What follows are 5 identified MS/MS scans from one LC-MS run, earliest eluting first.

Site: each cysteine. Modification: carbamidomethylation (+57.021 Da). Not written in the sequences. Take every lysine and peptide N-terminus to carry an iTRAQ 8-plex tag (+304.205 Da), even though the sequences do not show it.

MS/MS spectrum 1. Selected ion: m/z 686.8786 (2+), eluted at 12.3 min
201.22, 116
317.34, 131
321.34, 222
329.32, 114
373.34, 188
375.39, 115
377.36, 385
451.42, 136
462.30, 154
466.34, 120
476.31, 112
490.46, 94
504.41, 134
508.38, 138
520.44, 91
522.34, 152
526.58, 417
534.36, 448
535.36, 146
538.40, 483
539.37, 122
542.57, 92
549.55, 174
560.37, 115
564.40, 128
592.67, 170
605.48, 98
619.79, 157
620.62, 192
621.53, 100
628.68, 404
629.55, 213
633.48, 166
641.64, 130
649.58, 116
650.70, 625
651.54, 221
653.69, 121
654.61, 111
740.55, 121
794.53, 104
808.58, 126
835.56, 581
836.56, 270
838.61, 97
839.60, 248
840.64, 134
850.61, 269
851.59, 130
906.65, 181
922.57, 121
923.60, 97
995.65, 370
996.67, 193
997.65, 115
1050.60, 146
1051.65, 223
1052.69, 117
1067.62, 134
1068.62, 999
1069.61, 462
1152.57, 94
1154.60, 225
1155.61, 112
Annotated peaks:
451.42 y1
538.40 y2
740.55 y4
839.60 y5
534.36 b3
633.48 b4
835.56 b6
922.57 b7
520.44 y2-H2O
605.48 a4
535.36 b3 13C
539.37 y2 13C
836.56 b6 13C
840.64 y5 13C
Peptide call: GGDVSDSK
Confidence: 90%
Other candidates: -
Precursor neutral mass: 1371.743 Da

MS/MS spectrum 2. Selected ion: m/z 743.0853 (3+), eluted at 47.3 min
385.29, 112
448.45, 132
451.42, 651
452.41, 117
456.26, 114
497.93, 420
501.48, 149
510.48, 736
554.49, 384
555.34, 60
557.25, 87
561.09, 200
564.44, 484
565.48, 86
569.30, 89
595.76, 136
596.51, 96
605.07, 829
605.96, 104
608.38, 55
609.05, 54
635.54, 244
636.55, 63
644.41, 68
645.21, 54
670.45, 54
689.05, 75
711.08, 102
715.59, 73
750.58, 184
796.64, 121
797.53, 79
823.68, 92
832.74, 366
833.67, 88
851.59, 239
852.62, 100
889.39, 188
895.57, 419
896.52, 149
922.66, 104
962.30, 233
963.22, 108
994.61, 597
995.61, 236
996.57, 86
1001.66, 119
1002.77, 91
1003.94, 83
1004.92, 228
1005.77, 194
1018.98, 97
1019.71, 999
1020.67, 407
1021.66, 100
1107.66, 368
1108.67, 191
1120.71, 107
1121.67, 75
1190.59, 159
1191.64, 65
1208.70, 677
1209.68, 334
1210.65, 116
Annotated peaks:
451.42 y1
564.44 y2
635.54 y3
750.58 y4
851.59 y5
922.66 y6
1019.71 y7
510.48 y7++
1120.71 y8
561.09 y8++
895.57 b5
994.61 b6
1107.66 b7
554.49 b7++
1208.70 b8
605.07 b8++
689.05 b10++
832.74 b13++
1001.66 y7-H2O
608.38 y9-H2O++
644.41 b9-H2O++
823.68 b13-H2O++
452.41 y1 13C
565.48 y2 13C
636.55 y3 13C
852.62 y5 13C
896.52 b5 13C
995.61 b6 13C
1002.77 y7-H2O 13C
1020.67 y7 13C
1108.67 b7 13C
1121.67 y8 13C
1209.68 b8 13C
Peptide call: QM(ox)TDVVLTPATDALK
Confidence: 99%
Other candidates: -
Precursor neutral mass: 2226.234 Da

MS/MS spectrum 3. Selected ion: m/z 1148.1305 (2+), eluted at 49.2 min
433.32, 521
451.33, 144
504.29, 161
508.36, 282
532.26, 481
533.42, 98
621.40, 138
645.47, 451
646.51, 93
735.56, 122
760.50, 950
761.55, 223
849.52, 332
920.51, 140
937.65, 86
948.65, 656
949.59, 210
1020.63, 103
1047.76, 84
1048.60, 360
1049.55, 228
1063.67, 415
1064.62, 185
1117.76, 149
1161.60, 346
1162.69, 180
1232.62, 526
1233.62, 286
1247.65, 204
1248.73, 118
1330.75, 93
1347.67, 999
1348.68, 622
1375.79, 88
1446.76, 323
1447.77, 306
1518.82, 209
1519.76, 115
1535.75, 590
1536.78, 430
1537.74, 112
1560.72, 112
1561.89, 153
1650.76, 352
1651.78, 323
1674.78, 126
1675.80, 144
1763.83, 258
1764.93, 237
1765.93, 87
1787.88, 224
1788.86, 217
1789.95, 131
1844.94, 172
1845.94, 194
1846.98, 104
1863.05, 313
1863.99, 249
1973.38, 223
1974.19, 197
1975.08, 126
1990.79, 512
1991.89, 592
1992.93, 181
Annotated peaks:
451.33 y1
508.36 y2
621.40 y3
735.56 y4
849.52 y5
948.65 y6
1063.67 y7
1247.65 y9
1375.79 y10
1535.75 y11
1650.76 y12
1763.83 y13
1863.05 y14
433.32 b1
532.26 b2
645.47 b3
760.50 b4
920.51 b5
1048.60 b6
1161.60 b7
1232.62 b8
1347.67 b9
1446.76 b10
1560.72 b11
1674.78 b12
1787.88 b13
1844.94 b14
1518.82 y11-NH3
1330.75 b9-NH3
504.29 a2
1020.63 a6
533.42 b2 13C
646.51 b3 13C
761.55 b4 13C
949.59 y6 13C
1049.55 b6 13C
1064.62 y7 13C
1162.69 b7 13C
1233.62 b8 13C
1248.73 y9 13C
1348.68 b9 13C
1447.77 b10 13C
1519.76 y11-NH3 13C
1536.78 y11 13C
1651.78 y12 13C
1675.80 b12 13C
1764.93 y13 13C
1788.86 b13 13C
1863.99 y14 13C
Peptide call: QVIDCQLADVNNLGK
Confidence: 99%
Other candidates: -
Precursor neutral mass: 2294.246 Da

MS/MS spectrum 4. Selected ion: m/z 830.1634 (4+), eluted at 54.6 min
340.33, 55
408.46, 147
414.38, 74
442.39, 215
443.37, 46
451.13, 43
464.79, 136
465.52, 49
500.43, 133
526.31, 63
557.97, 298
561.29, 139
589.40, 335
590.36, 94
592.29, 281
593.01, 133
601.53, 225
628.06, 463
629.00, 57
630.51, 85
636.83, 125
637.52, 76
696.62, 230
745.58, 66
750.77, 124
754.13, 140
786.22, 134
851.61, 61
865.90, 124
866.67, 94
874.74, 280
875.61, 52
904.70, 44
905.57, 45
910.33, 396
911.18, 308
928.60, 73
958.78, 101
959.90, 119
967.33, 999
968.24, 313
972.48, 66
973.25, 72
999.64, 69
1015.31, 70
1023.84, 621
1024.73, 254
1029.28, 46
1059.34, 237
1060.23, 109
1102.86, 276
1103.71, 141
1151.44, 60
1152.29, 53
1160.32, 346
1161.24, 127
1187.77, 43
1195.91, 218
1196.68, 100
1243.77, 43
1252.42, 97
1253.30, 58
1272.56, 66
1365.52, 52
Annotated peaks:
630.51 y5
745.58 y6
696.62 y11++
754.13 y12++
910.33 y15++
967.33 y16++
1023.84 y17++
1059.34 y18++
1102.86 y19++
1160.32 y20++
1195.91 y21++
1252.42 y22++
1365.52 y24++
959.90 y25+++
442.39 b1
589.40 b2
408.46 b4++
928.60 b5
464.79 b5++
999.64 b6
500.43 b6++
557.97 b7++
601.53 b8++
1272.56 b9
636.83 b9++
750.77 b11++
786.22 b12++
972.48 y8-NH3
414.38 a1
561.29 a2
874.74 y14++ or y7
443.37 b1 13C
590.36 b2 13C
Peptide call: HFPELADSAINAQLDLCEDEDVSIRR
Confidence: 99%
Other candidates: -
Precursor neutral mass: 3316.624 Da

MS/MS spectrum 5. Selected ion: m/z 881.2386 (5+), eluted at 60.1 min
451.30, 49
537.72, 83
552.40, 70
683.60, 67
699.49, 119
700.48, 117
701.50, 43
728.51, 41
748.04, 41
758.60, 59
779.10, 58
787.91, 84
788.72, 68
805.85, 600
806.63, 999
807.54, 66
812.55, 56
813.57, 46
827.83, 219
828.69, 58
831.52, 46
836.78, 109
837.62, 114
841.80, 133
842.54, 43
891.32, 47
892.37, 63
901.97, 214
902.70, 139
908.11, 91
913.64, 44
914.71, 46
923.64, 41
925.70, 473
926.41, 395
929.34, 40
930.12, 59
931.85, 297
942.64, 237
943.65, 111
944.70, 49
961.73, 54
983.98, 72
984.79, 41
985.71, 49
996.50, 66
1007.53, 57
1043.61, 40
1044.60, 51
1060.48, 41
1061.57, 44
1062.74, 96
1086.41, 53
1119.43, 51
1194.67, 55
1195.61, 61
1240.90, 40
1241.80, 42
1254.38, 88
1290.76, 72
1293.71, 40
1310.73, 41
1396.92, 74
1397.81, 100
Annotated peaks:
1194.67 y10
1293.71 y11
805.85 y14++
841.80 y15++
996.50 b6
1254.38 b19++
1310.73 b20++
1396.92 b22++
Peptide call: ASEYQLNDSAAYYLNDLDRLTAPGYVPNEQDVLHSR
Confidence: 90%
Other candidates: -
Precursor neutral mass: 4401.157 Da

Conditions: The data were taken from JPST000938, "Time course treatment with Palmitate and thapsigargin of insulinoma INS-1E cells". Sample: Rattus rattus. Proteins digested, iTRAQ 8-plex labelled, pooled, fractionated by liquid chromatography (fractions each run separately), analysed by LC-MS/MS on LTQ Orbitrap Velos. The digesting enzyme was trypsin. The mass spectrometer used was LTQ Orbitrap Velos, with CID as the fragmentation method. MS2 resolution: low (0.5 m/z tolerance).